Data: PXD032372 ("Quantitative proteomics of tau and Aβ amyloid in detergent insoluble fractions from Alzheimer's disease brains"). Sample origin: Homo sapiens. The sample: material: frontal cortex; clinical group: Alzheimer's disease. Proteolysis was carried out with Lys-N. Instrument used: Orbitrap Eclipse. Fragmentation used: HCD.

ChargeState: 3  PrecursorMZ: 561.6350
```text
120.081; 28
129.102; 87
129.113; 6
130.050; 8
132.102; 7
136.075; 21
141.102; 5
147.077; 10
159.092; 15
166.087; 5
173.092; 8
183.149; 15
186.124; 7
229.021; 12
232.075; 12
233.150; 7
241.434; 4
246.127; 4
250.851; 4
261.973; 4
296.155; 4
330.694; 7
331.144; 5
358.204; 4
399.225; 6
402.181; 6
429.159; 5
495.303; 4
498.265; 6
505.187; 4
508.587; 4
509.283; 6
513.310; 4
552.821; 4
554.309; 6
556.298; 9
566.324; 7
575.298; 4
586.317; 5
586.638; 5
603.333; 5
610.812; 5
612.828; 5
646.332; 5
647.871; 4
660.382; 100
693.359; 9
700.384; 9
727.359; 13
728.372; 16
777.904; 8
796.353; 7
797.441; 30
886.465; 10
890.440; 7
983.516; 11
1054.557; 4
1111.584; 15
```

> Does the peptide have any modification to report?
Yes (carbamidomethylation on C4).

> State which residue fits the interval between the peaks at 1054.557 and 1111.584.
Observed 57.027, residue mass 57.021, matched to glycine (G).

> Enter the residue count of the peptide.
Peptide length = 15 residues.

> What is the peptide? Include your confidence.
- KVAC(+57.02)IGAWHPARVAF	very high

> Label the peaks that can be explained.
- 120.081: immonium F
- 129.113: immonium R
- 141.102: b3-H2O²⁺
- 159.092: immonium W
- 166.087: y1
- 232.075: internal AC(+57.02)
- 330.694: y6²⁺
- 331.144: internal VAC(+57.02)
- 399.225: y7²⁺
- 402.181: internal AC(+57.02)IG
- 495.303: internal PARVA
- 554.309: b5-H2O
- 556.298: y10²⁺
- 612.828: y11²⁺
- 660.382: y6
- 700.384: b7
- 728.372: y13²⁺
- 777.904: y14²⁺
- 797.441: y7
- 886.465: b8
- 983.516: y8
- 1054.557: y9
- 1111.584: y10

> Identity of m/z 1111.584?
mz=1111.584; ion=y10; description=the last 10 residues (GAWHPARVAF), charge 1+

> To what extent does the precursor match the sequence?
The calculated m/z equals 561.6364; accordingly, the error equals -2.6 ppm.